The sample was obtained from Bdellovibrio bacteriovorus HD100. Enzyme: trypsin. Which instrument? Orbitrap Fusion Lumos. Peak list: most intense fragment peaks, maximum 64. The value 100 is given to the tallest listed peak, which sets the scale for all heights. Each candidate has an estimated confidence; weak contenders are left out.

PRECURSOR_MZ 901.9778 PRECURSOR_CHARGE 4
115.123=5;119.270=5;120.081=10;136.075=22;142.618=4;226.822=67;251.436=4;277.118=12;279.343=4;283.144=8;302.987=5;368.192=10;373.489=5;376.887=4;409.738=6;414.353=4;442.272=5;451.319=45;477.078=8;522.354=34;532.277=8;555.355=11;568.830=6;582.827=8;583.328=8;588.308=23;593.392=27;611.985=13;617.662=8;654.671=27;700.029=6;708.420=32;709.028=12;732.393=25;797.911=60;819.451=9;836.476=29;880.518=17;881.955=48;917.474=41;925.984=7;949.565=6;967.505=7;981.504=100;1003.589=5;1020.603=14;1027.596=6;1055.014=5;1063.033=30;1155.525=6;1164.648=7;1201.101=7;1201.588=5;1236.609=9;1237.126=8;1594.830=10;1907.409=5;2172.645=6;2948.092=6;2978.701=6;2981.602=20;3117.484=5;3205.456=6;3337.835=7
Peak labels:
- 451.319: y_1+
- 522.354: y_2+
- 593.392: y_3+
- 708.420: y_4+
- 836.476: y_5+
- 949.565: y_6+
- 1020.603: y_7+
- 442.272: b_1+
- 555.355: b_2+
- 880.518: b_5+
- 1027.596: b_6+
- 1164.648: b_7+
- 582.827: b_7++
- 732.393: b_10++
- 1594.830: b_11+
- 797.911: b_11++
- 532.277: b_11+++
- 881.955: b_13++
- 588.308: b_13+++
- 917.474: b_14++
- 611.985: b_14+++
- 981.504: b_15++
- 654.671: b_15+++
- 1063.033: b_16++
- 709.028: b_16+++
- 1201.101: b_18++
- 1236.609: b_19++
- 819.451: y_5-NH3+
- 409.738: y_5-H2O++
- 277.118: internal FE
- 368.192: internal PAAQ
- 120.081: immonium F
- 136.075: immonium Y
- 583.328: b_7++ isotope
Proposed peptide: [TMTpro]-HLPLDFHPMAMPAAQYFEAIALQDAAK[TMTpro] [99%]
Chemical formula: C154[13C]14H256N36[15N]4O43S2 | Share of listed intensity explained: 75% | Backbone bonds with an ion: 20 of 26 | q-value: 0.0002 | Stretches of unproven order: P3-D5, P8-A10, P12-A13, F17-E18